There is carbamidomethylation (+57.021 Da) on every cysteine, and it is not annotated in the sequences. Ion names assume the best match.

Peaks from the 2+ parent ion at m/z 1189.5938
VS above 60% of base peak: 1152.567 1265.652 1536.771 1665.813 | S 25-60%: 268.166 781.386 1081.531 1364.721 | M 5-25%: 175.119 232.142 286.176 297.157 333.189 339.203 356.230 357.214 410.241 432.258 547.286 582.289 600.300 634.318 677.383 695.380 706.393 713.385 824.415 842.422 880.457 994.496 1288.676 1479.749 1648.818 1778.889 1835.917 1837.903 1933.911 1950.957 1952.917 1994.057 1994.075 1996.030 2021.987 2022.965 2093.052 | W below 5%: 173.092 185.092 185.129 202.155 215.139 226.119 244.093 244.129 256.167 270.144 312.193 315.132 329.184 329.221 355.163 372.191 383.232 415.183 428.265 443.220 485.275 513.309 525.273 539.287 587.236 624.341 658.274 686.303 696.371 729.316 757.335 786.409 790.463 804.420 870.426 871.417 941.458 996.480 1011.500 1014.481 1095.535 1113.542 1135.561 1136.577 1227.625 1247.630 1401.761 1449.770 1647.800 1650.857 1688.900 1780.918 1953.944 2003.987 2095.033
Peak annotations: 175.119: y1 +R | 232.142: y2 +G | 333.189: y3 +T | 432.258: y4 +V | 547.286: y5 +D | 634.318: y6 +S | 781.386: y7 +F | 880.457: y8 +V | 994.496: y9 +N | 1081.531: y10 +S | 1152.567: y11 +A | 1265.652: y12 +I | 1364.721: y13 +V | 1479.749: y14 +D | 1536.771: y15 +G | 1665.813: y16 +E | 1778.889: y17 +I | 1835.917: y18 +G | 1950.957: y19 +N(deam) | 2021.987: y20 +A | 1011.500: y20^2 | 173.092: b2 +AT | 286.176: b3 +L | 357.214: b4 +A | 600.300: b7 +AN(deam)G | 713.385: b8 +I | 842.422: b9 +E | 1014.481: b11 +GD | 1113.542: b12 +V | 1247.630: y12-18 | 1647.800: y16-18 | 1933.911: y19-17 | 2003.987: y20-18 | 268.166: b3-18 | 339.203: b4-18 | 410.241: b5-18 | 525.273: b6-18 | 582.289: b7-18 | 695.380: b8-18 | 824.415: b9-18 | 1095.535: b12-18 | 329.221: a4 | 185.129: internal-LA | 215.139: internal-TL | 244.093: internal-AN(deam)G | 256.167: internal-LAA | 315.132: internal-AAN(deam)G | 372.191: internal-ASNV | 415.183: internal-N(deam)GIE
Leading candidate: ATLAAN(deam)GIEGDVIASNVFSDVTGR
Posterior probability: 99%
Modified residues: deamidation on N6; Monoisotopic mass: 2377.1761 Da; Error: -1.3 ppm; Intensity explained: 77%; Protein's organism: Enterobacter cloacae

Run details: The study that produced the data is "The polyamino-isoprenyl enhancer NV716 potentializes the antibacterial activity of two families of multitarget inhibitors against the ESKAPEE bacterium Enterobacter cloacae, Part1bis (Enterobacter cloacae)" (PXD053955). Origin (species): Enterobacter cloacae. The sample: strain: ATCC 23355; material: cell lysate; extract: streptavidin enrichment of click-labelled proteins. Cleaved with trypsin. Instrument | Q Exactive Plus. Charge deconvolution was applied to those fragments whose charge was readable.